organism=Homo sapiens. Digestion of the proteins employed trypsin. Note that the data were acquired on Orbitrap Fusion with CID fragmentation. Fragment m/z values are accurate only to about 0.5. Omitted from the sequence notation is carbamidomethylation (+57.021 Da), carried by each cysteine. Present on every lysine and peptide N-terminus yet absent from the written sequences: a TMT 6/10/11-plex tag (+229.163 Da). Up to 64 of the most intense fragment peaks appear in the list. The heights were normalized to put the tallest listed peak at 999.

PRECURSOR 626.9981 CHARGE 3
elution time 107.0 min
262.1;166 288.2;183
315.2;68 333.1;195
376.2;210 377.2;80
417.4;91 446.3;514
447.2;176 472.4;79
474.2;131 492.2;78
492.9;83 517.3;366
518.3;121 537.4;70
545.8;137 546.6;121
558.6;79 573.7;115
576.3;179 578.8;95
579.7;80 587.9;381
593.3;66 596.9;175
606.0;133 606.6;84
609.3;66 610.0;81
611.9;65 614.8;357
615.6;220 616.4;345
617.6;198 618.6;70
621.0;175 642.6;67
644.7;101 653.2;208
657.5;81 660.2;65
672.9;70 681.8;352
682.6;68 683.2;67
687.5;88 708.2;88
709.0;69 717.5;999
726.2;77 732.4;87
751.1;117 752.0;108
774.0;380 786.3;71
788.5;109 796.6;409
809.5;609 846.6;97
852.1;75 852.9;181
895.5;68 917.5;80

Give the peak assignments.
y2	262.1
y3	333.1
y4	446.3
y5	517.3
y6	616.4
y7	687.5
y8	788.5
y9	917.5
b2	474.2
b9++	596.9
b11++	681.8
b12++	717.5
b13++	774.0
b14++	809.5
b15++	852.9
y3-H2O	315.2
b8-H2O++	537.4
b9-H2O++	587.9
b11-H2O++	672.9
prec-H2O+++	621.0
y4 isotope	447.2
y5 isotope	518.3

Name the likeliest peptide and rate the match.
MITGDSQETAVAIASR - confident

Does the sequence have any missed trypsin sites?
It has none.

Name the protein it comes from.
Calcium-transporting ATPase type 2C member 1 (ATP2C1, P98194), residues 568 to 583.

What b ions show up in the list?
b2, b9, b11, b12, b13, b14 and b15.